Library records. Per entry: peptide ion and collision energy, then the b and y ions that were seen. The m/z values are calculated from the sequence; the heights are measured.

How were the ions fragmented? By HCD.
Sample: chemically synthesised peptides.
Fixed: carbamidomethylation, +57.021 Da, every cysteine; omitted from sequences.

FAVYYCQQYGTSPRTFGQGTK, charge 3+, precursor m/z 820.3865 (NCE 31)
#1 peak 147.113 I=9 y1
#2 peak 219.113 I=100 b2
#3 peak 248.160 I=5 y2
#4 peak 305.182 I=9 y3
#5 peak 318.181 I=37 b3
#6 peak 433.241 I=2 y4
#7 peak 481.245 I=5 b4
#8 peak 490.262 I=5 y5
#9 peak 539.786 I=4 y10^2
#10 peak 590.309 I=3 y11^2
#11 peak 618.820 I=10 y12^2
#12 peak 637.330 I=3 y6
#13 peak 700.352 I=12 y13^2
#14 peak 738.378 I=3 y7
#15 peak 764.381 I=12 y14^2
#16 peak 828.410 I=9 y15^2
#17 peak 908.426 I=31 y16^2
#18 peak 989.957 I=27 y17^2
#19 peak 1071.489 I=19 y18^2
#20 peak 1078.564 I=7 y10
#21 peak 1157.023 I=5 b20^2
#22 peak 1179.612 I=3 y11
#23 peak 1236.633 I=16 y12
#24 peak 1399.696 I=12 y13
#25 peak 1527.755 I=5 y14

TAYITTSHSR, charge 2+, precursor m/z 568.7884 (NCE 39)
#1 peak 173.092 I=45 b2
#2 peak 175.119 I=74 y1
#3 peak 336.155 I=33 b3
#4 peak 481.733 I=15 b9^2
#5 peak 482.746 I=12 y8^2
#6 peak 587.290 I=33 y5
#7 peak 688.337 I=100 y6
#8 peak 801.421 I=42 y7
#9 peak 964.485 I=31 y8

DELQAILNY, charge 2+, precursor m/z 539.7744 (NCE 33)
#1 peak 182.081 I=90 y1
#2 peak 245.077 I=81 b2
#3 peak 296.124 I=37 y2
#4 peak 358.161 I=24 b3
#5 peak 486.219 I=25 b4
#6 peak 557.257 I=100 b5
#7 peak 670.341 I=30 b6

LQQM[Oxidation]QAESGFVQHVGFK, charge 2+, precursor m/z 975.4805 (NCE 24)
#1 peak 147.113 I=11 y1
#2 peak 242.150 I=50 b2
#3 peak 294.181 I=16 y2
#4 peak 351.203 I=100 y3
#5 peak 370.208 I=36 b3
#6 peak 450.271 I=49 y4
#7 peak 517.244 I=24 b4
#8 peak 587.330 I=47 y5
#9 peak 645.302 I=18 b5
#10 peak 653.333 I=8 y12^2
#11 peak 715.389 I=33 y6
#12 peak 716.340 I=19 b6
#13 peak 790.880 I=20 y14^2
#14 peak 814.457 I=23 y7
#15 peak 845.382 I=32 b7
#16 peak 854.909 I=82 y15^2
#17 peak 902.428 I=17 b16^2
#18 peak 918.939 I=15 y16^2
#19 peak 932.414 I=11 b8
#20 peak 961.525 I=15 y8
#21 peak 1018.547 I=49 y9
#22 peak 1105.579 I=73 y10
#23 peak 1136.504 I=12 b10
#24 peak 1234.621 I=58 y11
#25 peak 1305.659 I=52 y12
#26 peak 1363.631 I=15 b12
#27 peak 1433.717 I=37 y13
#28 peak 1500.690 I=12 b13
#29 peak 1580.753 I=14 y14
#30 peak 1599.758 I=24 b14
#31 peak 1656.780 I=8 b15
#32 peak 1708.811 I=13 y15

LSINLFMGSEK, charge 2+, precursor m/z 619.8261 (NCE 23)
#1 peak 147.113 I=5 y1
#2 peak 201.123 I=45 b2
#3 peak 276.155 I=5 y2
#4 peak 314.207 I=5 b3
#5 peak 363.187 I=8 y3
#6 peak 420.209 I=27 y4
#7 peak 428.250 I=25 b4
#8 peak 463.226 I=2 y8^2
#9 peak 519.768 I=62 y9^2
#10 peak 541.334 I=21 b5
#11 peak 551.249 I=34 y5
#12 peak 563.284 I=7 y10^2
#13 peak 688.403 I=4 b6
#14 peak 698.318 I=100 y6
#15 peak 811.402 I=41 y7
#16 peak 819.443 I=4 b7
#17 peak 876.465 I=2 b8
#18 peak 925.445 I=95 y8
#19 peak 963.497 I=1 b9
#20 peak 1038.529 I=48 y9
#21 peak 1092.539 I=2 b10
#22 peak 1125.561 I=31 y10

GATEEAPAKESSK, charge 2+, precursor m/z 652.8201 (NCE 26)
#1 peak 147.113 I=21 y1
#2 peak 230.114 I=14 b3
#3 peak 234.145 I=5 y2
#4 peak 321.177 I=13 y3
#5 peak 450.219 I=6 y4
#6 peak 488.199 I=7 b5
#7 peak 538.267 I=7 y10^2
#8 peak 559.236 I=16 b6
#9 peak 588.791 I=45 y11^2
#10 peak 624.309 I=7 y12^2
#11 peak 746.404 I=100 y7
#12 peak 817.441 I=42 y8
#13 peak 946.484 I=29 y9
#14 peak 984.463 I=6 b10
#15 peak 1075.527 I=8 y10
#16 peak 1176.574 I=6 y11

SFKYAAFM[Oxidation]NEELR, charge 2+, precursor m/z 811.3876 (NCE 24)
#1 peak 175.119 I=7 y1
#2 peak 235.108 I=13 b2
#3 peak 288.203 I=17 y2
#4 peak 363.203 I=25 b3
#5 peak 417.246 I=11 y3
#6 peak 526.266 I=45 b4
#7 peak 546.288 I=5 y4
#8 peak 597.303 I=40 b5
#9 peak 660.331 I=15 y5
#10 peak 668.340 I=30 b6
#11 peak 694.337 I=100 y11^2
#12 peak 767.872 I=7 y12^2
#13 peak 807.367 I=24 y6
#14 peak 815.409 I=9 b7
#15 peak 954.435 I=50 y7
#16 peak 962.444 I=6 b8
#17 peak 1025.472 I=65 y8
#18 peak 1076.487 I=4 b9
#19 peak 1096.509 I=83 y9
#20 peak 1259.573 I=83 y10
#21 peak 1334.572 I=7 b11
#22 peak 1387.667 I=6 y11
#23 peak 1447.656 I=5 b12

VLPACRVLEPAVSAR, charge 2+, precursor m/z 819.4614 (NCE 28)
#1 peak 175.119 I=39 y1
#2 peak 213.160 I=10 b2
#3 peak 246.156 I=8 y2
#4 peak 600.346 I=100 y6
#5 peak 697.381 I=10 b6
#6 peak 713.385 I=30 y13^2
#7 peak 729.389 I=13 y7
#8 peak 842.473 I=18 y8
#9 peak 909.534 I=8 b8
#10 peak 941.541 I=12 y9
#11 peak 1038.576 I=83 b9
#12 peak 1305.735 I=12 b12
#13 peak 1463.804 I=18 b14

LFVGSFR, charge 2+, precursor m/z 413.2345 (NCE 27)
#1 peak 175.119 I=3 y1
#2 peak 261.160 I=26 b2
#3 peak 283.158 I=1 y5^2
#4 peak 322.187 I=1 y2
#5 peak 356.692 I=1 y6^2
#6 peak 360.228 I=1 b3
#7 peak 409.219 I=2 y3
#8 peak 417.250 I=1 b4
#9 peak 466.241 I=42 y4
#10 peak 565.309 I=100 y5
#11 peak 712.378 I=22 y6

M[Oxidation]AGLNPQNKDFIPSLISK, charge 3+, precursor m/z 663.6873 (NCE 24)
#1 peak 147.113 I=2 y1
#2 peak 219.080 I=33 b2
#3 peak 234.145 I=9 y2
#4 peak 276.101 I=9 b3
#5 peak 322.703 I=17 y6^2
#6 peak 347.229 I=3 y3
#7 peak 379.245 I=3 y7^2
#8 peak 389.185 I=10 b4
#9 peak 503.228 I=18 b5
#10 peak 543.256 I=15 b10^2
#11 peak 547.345 I=2 y5
#12 peak 574.340 I=3 y10^2
#13 peak 600.281 I=1 b6
#14 peak 616.790 I=30 b11^2
#15 peak 631.361 I=5 y11^2
#16 peak 644.398 I=100 y6
#17 peak 673.332 I=24 b12^2
#18 peak 695.390 I=2 y12^2
#19 peak 728.340 I=3 b7
#20 peak 743.917 I=57 y13^2
#21 peak 757.482 I=12 y7
#22 peak 765.375 I=1 b14^2
#23 peak 800.938 I=41 y14^2
#24 peak 821.917 I=2 b15^2
#25 peak 842.383 I=3 b8
#26 peak 857.480 I=17 y15^2
#27 peak 878.459 I=2 b16^2
#28 peak 885.991 I=99 y16^2
#29 peak 904.550 I=7 y8
#30 peak 921.510 I=25 y17^2
#31 peak 970.477 I=2 b9
#32 peak 1019.577 I=11 y9
#33 peak 1085.504 I=1 b10
#34 peak 1147.672 I=1 y10
#35 peak 1232.573 I=7 b11
#36 peak 1261.715 I=1 y11
#37 peak 1345.657 I=4 b12

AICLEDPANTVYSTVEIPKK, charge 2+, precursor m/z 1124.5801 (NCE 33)
#1 peak 185.128 I=17 b2
#2 peak 345.159 I=100 b3
#3 peak 372.261 I=92 y3
#4 peak 458.243 I=17 b4
#5 peak 485.345 I=17 y4
#6 peak 587.286 I=6 b5
#7 peak 614.387 I=7 y5
#8 peak 702.313 I=7 b6
#9 peak 870.403 I=5 b8
#10 peak 901.535 I=15 y8
#11 peak 1064.599 I=22 y9
#12 peak 1085.493 I=4 b10
#13 peak 1264.715 I=5 y11
#14 peak 1546.848 I=15 y14

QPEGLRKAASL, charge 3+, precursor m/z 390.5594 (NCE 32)
#1 peak 132.102 I=100 y1
#2 peak 219.134 I=54 y2
#3 peak 379.748 I=4 y7^2
#4 peak 408.259 I=87 y8^2
#5 peak 472.780 I=41 y9^2
#6 peak 476.272 I=9 b9^2
#7 peak 519.788 I=75 b10^2
#8 peak 521.306 I=23 y10^2
#9 peak 645.404 I=6 y6
#10 peak 681.368 I=8 b6
#11 peak 815.510 I=7 y8
#12 peak 944.552 I=5 y9

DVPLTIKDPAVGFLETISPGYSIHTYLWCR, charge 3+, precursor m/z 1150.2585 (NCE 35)
#1 peak 175.119 I=28 y1
#2 peak 215.103 I=18 b2
#3 peak 312.155 I=29 b3
#4 peak 335.150 I=17 y2
#5 peak 490.277 I=7 b9^2
#6 peak 518.245 I=14 y7^2
#7 peak 521.229 I=22 y3
#8 peak 526.287 I=19 b5
#9 peak 603.840 I=10 b12^2
#10 peak 618.303 I=7 y9^2
#11 peak 634.313 I=22 y4
#12 peak 639.371 I=6 b6
#13 peak 677.374 I=11 b13^2
#14 peak 728.346 I=10 y11^2
#15 peak 733.916 I=8 b14^2
#16 peak 776.872 I=51 y12^2
#17 peak 797.376 I=31 y5
#18 peak 820.388 I=36 y13^2
#19 peak 882.493 I=27 b8
#20 peak 898.424 I=47 y6
#21 peak 1035.483 I=54 y7
#22 peak 1050.583 I=10 b10
#23 peak 1148.567 I=13 y8
#24 peak 1151.104 I=28 b22^2
#25 peak 1206.673 I=19 b12
#26 peak 1207.646 I=14 b23^2
#27 peak 1235.599 I=33 y9
#28 peak 1235.615 I=33 y21^2
#29 peak 1353.741 I=11 b13
#30 peak 1398.662 I=8 y10
#31 peak 1455.684 I=17 y11
#32 peak 1552.737 I=100 y12
#33 peak 1639.769 I=61 y13
#34 peak 1752.853 I=11 y14